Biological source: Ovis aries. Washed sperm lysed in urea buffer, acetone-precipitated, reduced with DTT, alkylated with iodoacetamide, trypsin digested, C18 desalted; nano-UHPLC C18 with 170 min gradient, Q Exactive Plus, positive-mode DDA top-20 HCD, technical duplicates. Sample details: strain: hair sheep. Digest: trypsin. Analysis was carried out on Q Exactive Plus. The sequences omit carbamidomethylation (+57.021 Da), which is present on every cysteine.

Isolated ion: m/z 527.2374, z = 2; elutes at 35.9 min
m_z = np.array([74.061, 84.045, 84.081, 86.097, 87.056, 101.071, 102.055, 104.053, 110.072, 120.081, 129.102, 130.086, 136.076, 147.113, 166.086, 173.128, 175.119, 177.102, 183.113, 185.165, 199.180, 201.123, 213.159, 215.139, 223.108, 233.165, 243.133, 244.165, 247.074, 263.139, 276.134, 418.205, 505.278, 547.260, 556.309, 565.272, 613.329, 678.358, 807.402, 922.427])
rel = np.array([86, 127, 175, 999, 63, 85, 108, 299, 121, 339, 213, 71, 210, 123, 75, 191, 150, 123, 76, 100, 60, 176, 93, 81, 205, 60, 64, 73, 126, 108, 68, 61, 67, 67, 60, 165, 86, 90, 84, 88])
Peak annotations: y1 175.119, y3 418.205, y4 565.272, y5 678.358, y6 807.402, y7 922.427, b2 247.074, y4-H2O 547.260, internal EL-CO 215.139, internal EL 243.133, internal FQ 276.134, E-H2O immonium 84.045, L/I immonium 86.097, Q immonium 101.071, E immonium 102.055, M immonium 104.053, F immonium 120.081
Sequence: MDELFQDR
Estimated probability: 99%
Lower-ranked matches: -
Modifications: none | Precursor mass error: +0.5 ppm | Intensity explained: 53% | Cleavages seen: 6 of 7 | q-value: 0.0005 | Precursor neutral mass: 1052.460 Da | Residues whose order the peaks leave open: Q6-D7